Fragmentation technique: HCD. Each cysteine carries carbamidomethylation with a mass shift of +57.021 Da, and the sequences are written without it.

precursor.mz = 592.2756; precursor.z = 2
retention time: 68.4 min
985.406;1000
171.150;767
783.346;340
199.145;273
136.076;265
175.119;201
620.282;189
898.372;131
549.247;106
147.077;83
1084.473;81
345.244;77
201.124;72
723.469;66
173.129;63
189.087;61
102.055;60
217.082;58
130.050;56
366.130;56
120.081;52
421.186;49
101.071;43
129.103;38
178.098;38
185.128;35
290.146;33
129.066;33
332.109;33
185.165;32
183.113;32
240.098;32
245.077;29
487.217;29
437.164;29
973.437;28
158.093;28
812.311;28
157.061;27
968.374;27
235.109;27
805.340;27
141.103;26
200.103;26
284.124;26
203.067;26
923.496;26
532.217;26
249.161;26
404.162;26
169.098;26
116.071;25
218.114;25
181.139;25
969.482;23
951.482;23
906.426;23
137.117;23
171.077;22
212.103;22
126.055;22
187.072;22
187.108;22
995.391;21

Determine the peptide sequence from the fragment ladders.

Precursor m/z = 592.2756, charge = 2+, neutral mass = 1182.537 Da.

y ladder, read from the C-terminal end, beginning with water plus a proton (19.018):
y1 175.119: +156.101 = R
y2 290.146: +115.027 = D
y3 421.186: +131.040 = M
y4 549.247: +128.061 = Q
y5 620.282: +71.035 = A
y6 783.346: +163.064 = Y
y7 898.372: +115.026 = D
y8 985.406: +87.034 = S
y9 1084.473: +99.067 = V
From the last y ion up to MH+: 99.07 = V

The peptide assignment is VVSDYAQMDR, for which the calculated mass is 1182.534 Da.

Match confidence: 0.99
Peak identities: 101.071 [imm Q] | 136.076 [imm Y] | 158.093 [y1-17] | 169.098 [int(VS-18)] | 171.150 [a2] | 175.119 [y1] | 187.108 [int(VS)] | 199.145 [b2] | 200.103 [int(AQ)] | 203.067 [int(SD)] | 235.109 [int(YA)] | 290.146 [y2] | 366.130 [int(SDY)] | 404.162 [y3-17] | 421.186 [y3] | 437.164 [int(SDYA)] | 532.217 [y4-17] | 549.247 [y4] | 620.282 [y5] | 783.346 [y6] | 898.372 [y7] | 968.374 [y8-17] | 985.406 [y8] | 1084.473 [y9]